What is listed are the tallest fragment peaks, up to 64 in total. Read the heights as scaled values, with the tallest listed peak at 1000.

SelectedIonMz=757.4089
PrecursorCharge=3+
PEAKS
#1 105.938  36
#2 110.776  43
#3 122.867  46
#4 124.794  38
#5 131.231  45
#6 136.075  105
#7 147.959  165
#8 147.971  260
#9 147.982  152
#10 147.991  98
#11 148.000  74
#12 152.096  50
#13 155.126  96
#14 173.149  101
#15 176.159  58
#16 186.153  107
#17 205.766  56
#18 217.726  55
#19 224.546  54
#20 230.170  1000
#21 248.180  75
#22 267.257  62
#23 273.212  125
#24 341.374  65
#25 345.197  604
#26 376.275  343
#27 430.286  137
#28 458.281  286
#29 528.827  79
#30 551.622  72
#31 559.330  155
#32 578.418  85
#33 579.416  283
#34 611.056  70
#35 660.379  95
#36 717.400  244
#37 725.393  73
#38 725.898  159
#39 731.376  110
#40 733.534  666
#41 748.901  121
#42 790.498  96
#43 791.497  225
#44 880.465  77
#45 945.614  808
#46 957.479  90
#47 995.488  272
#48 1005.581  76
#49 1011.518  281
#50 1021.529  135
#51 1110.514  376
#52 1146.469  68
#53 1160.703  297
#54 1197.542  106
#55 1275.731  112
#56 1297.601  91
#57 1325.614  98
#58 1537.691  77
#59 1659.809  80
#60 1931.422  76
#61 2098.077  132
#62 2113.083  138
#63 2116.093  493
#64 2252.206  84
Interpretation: (tmt)-DLTTGYDDSQPDK(tmt)K(tmt)
Confidence: 0.99
Competing matches: none close
PTMs: a TMT 6/10/11-plex tag on the N-terminus, a TMT 6/10/11-plex tag on K13 and a TMT 6/10/11-plex tag on K14
Calculated mass: 2269.2046 Da
Mass error: +0.1 ppm
Cleavages seen: 12 of 13
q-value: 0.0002
Protein match: Phosphopentomutase (PGM2, A0A8C0PRW0)
Protein positions: 523-536
Species: Canis lupus
Observed mass: 2269.205 Da
Fragment assignments:
376.275  y1
733.534  y2
945.614  y4
1160.703  y6
1275.731  y7
345.197  b1
458.281  b2
559.330  b3
660.379  b4
717.400  b5
880.465  b6
995.488  b7
1110.514  b8
1197.542  b9
1325.614  b10
1537.691  b12
528.827  y5-NH3²⁺
430.286  a2
136.075  immonium Y
230.170  tag ion

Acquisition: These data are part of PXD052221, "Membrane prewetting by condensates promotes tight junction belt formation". The sample is from Canis lupus familiaris. The sample: strain: MDCK-II. Proteolysis was carried out with trypsin. The peptides were measured on Orbitrap Fusion Lumos.